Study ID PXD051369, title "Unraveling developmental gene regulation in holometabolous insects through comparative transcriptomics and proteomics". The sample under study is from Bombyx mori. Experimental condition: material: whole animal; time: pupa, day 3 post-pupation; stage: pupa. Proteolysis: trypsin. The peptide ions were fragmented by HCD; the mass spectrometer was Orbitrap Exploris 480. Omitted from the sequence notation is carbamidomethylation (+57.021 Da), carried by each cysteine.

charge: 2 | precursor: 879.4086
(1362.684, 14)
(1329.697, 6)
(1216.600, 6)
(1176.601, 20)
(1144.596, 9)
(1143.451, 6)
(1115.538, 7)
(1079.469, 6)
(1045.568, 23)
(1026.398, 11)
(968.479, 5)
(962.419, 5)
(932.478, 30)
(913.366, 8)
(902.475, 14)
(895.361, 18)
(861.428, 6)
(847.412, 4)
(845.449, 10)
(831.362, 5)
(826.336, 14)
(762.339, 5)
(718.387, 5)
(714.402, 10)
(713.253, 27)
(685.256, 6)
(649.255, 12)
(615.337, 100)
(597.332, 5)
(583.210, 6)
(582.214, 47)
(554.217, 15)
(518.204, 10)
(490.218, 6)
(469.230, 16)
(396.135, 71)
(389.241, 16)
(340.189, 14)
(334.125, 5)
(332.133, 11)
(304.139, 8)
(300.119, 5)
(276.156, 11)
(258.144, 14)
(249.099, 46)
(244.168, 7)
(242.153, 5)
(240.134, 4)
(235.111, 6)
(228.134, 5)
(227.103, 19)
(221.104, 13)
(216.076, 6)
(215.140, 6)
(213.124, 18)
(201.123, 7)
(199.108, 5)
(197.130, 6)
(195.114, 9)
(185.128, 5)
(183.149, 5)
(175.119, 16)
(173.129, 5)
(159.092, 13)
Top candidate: (pyro)-QHM(ox)WMLSMVPELEK - 99%
Modifications: cyclisation to pyroglutamate on the N-terminus and oxidation on M3; Elemental formula: C78H120N18O22S3; Theoretical neutral mass: 1756.7987 Da; Explained intensity: 74%; Bond coverage: 10 of 13; Stretches of unproven order: Q1-H2, P10-E11, E13-K14
Annotation: 159.092: imm(W) | 173.129: int LS-CO | 197.130: int VP | 199.108: int PE-CO | 201.123: int LS | 221.104: a2 | 227.103: int PE | 249.099: b2 | 258.144: y2-H2O | 276.156: y2 | 334.125: int M(ox)W | 340.189: int PEL | 389.241: y3 | 396.135: b3 | 469.230: int PELE | 554.217: a4 | 582.214: b4 | 615.337: y5 | 649.255: b5-CH4SO | 685.256: a5 | 713.253: b5 | 714.402: y6 | 762.339: b6-CH4SO | 826.336: b6 | 845.449: y7 | 847.412: parent-CH4SO^2 | 895.361: b7-H2O | 913.366: b7 | 932.478: y8 | 1026.398: b8-H2O | 1045.568: y9 | 1176.601: y10 | 1362.684: y11